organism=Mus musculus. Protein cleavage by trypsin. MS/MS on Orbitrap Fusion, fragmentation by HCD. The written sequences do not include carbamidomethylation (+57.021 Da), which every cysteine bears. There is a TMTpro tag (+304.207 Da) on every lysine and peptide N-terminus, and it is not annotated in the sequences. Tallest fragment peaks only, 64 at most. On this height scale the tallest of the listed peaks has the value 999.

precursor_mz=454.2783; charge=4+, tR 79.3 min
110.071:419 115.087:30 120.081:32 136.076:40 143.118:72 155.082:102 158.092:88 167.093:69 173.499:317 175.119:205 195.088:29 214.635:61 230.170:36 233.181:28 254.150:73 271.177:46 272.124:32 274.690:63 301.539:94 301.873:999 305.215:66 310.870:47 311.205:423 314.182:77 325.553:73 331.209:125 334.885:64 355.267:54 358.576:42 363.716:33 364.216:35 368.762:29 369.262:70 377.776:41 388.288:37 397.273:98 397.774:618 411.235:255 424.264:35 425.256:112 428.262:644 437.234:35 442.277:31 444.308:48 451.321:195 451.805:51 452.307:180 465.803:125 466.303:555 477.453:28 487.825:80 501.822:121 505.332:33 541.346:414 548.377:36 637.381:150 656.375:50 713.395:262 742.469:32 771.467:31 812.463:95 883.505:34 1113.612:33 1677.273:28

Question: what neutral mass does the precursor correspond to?
First m/z − 1.00728, then × 4: 1813.084 Da.

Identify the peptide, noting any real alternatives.
KGHAVGDIPGVR
Probability correct: 99%

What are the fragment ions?
110.07 is Imm-H, 155.08 is internal PG, 158.09 is y1-NH3+, 167.09 is internal GH-CO, 175.12 is y1+, 195.09 is internal GH, 214.64 is y4++, 254.15 is internal PGV, 271.18 is y5++, 272.12 is internal VGD, 305.22 is cleaved tag, 311.21 is b3+++, 314.18 is y3-NH3+, 331.21 is y3+, 334.89 is b4+++, 369.26 is b1++, 397.77 is b2++, 411.24 is y4-NH3+, 425.26 is b7+++, 428.26 is y4+, 466.30 is b3++, 501.82 is b4++, 541.35 is y5+, 637.38 is b7++, 656.38 is y6+, 713.40 is y7+, 812.46 is y8+, 883.51 is y9+